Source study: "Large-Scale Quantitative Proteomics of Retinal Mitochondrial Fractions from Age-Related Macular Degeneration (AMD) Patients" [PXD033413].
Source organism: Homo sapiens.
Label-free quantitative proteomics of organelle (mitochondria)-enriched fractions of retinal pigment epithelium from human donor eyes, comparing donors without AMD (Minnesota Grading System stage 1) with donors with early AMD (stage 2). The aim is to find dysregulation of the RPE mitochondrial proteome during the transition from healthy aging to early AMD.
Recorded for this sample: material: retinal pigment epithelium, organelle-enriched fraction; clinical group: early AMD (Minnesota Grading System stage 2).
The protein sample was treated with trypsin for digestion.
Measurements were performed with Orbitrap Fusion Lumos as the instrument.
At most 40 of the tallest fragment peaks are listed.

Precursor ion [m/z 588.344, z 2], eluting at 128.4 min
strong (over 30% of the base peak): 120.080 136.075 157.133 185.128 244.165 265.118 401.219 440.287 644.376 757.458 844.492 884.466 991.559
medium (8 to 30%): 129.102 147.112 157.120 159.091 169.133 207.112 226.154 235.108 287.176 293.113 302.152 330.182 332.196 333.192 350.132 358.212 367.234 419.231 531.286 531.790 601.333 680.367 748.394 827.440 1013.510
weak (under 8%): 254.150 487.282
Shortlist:
1) ALFSIGFPVPK, 99%
Modified residues: none
Molecular formula: C59H90N12O13
Share of listed intensity explained: 68%
Bond coverage: 7 of 10
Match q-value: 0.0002
Source protein: Acyl-CoA dehydrogenase family member 11 (ACAD11, Q709F0)
Position in protein: 93-103
Taxon: Homo sapiens
Neutral mass: 1174.673 Da
Order not shown by the fragments: A1-L2, G6-F7, P8-V9
Annotation:
| m/z | ion |
|---|---|
| 120.08 | Imm-F |
| 244.17 | y2 |
| 644.38 | y6 |
| 157.13 | a2 |
| 844.49 | y8 |
| 991.56 | y9 |
| 440.29 | y4 |
| 185.13 | b2 |
| 757.46 | y7 |
| 401.22 | b4-H2O |
| 235.11 | FS internal |
| 147.11 | y1 |
| 226.15 | y2-H2O |
| 419.23 | b4 |
| 129.10 | y1-H2O |
| 332.20 | b3 |
| 207.11 | FS-CO internal |
| 487.28 | y9-H2O^2 |